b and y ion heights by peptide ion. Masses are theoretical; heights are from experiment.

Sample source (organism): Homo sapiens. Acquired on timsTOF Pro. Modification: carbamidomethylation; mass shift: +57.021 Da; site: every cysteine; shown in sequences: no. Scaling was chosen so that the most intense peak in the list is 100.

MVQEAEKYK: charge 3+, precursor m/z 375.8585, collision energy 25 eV
359.175 88 b3
438.271 86 y3
488.217 100 b4
567.314 45 y4
638.351 76 y5
767.393 39 y6
895.452 18 y7

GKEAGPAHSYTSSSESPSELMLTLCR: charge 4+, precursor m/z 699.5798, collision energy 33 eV
315.166 56 b3
335.150 50 y2
448.234 81 y3
499.738 86 b10^2
549.281 100 y4
662.365 74 y5
680.810 66 b14^2
718.350 59 y12^2
745.331 78 b15^2
748.374 47 b8
788.847 46 b16^2
793.406 58 y6
835.406 50 b9
880.890 46 b18^2
899.422 66 y16^2
906.490 38 y7
945.411 78 b19^2
1001.953 60 b20^2
1035.533 85 y8
1067.473 74 b21^2
1122.565 15 y9
1219.617 25 y10

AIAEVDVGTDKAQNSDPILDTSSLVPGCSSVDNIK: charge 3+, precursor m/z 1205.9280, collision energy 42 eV
489.267 88 y4
538.756 61 y10^2
588.290 37 y11^2
599.304 51 b6
675.367 67 y6
698.372 25 b7
750.370 68 b15^2
755.393 46 b8
762.399 55 y7
782.388 36 y15^2
807.884 33 b16^2
856.410 93 b17^2
912.952 53 b18^2
922.430 50 y8
969.494 46 b19^2
979.451 13 y9
1027.008 43 b20^2
1076.504 73 y10
1077.532 52 b21^2
1099.563 34 b11
1121.048 24 b22^2
1170.600 22 b12
1175.573 6 y11
1221.106 61 b24^2
1270.640 100 b25^2
1298.659 74 b13
1375.689 38 y13
1412.702 26 b14
1459.706 37 y28^2
1614.761 26 b16

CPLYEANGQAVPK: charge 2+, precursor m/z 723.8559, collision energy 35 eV
371.175 64 b3
534.238 64 b4
599.351 100 y6
663.281 20 b5
713.394 72 y7
734.318 48 b6
784.431 42 y8
848.361 62 b7
905.382 47 b8
913.474 63 y9
1033.441 88 b9
1076.537 45 y10

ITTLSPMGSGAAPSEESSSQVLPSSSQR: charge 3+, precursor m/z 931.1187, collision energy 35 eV
661.326 54 y6
774.410 79 y7
945.471 100 b10
1001.537 53 y9
1087.545 36 b12
1138.527 82 y23^2

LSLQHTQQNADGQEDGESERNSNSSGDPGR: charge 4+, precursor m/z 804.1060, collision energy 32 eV
329.193 71 y3
338.156 100 y7^2
404.719 80 b7^2
442.266 37 b4
468.749 95 b8^2
501.242 37 y5
525.770 67 b9^2
561.289 7 b10^2
573.766 47 y11^2
588.274 48 y6
618.802 67 b11^2
647.313 66 b12^2
675.306 41 y7
680.373 41 b6
711.342 54 b13^2
774.835 52 y15^2
789.349 52 y8
808.431 51 b7
832.349 84 y16^2
833.377 7 b15^2
861.888 66 b16^2
896.870 61 y17^2
926.409 81 b17^2
936.490 38 b8
960.899 48 y18^2
989.410 69 y19^2
1034.446 65 b19^2
1046.924 23 y20^2
1121.570 20 b10
1139.464 59 y22^2

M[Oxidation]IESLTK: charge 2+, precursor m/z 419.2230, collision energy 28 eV
261.127 44 b2
390.169 96 b3
577.319 100 y5
590.285 89 b5
690.403 46 y6

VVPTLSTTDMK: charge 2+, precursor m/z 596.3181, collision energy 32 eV
278.153 50 y2
393.180 55 y3
494.228 54 y4
595.276 50 y5
597.361 100 b6
682.308 37 y6
795.392 73 y7
896.439 43 y8
993.492 57 y9

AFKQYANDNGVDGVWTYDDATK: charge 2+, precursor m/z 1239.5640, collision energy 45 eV
347.208 88 b3
434.225 54 y4
475.266 80 b4
549.251 60 y5
709.367 48 b6
813.362 99 y7
823.410 10 b7
938.437 71 b8
999.442 52 y8
1098.510 100 y9
1155.532 12 y10
1270.559 12 y11
1479.686 51 b14

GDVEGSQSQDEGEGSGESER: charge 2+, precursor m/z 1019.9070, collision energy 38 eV
304.162 34 y2
391.194 54 y3
458.188 69 b5
520.236 45 y4
577.258 40 y5
673.279 100 b7
721.311 42 y7
760.311 66 b8
888.369 34 b9
907.375 37 y9
1366.535 39 y13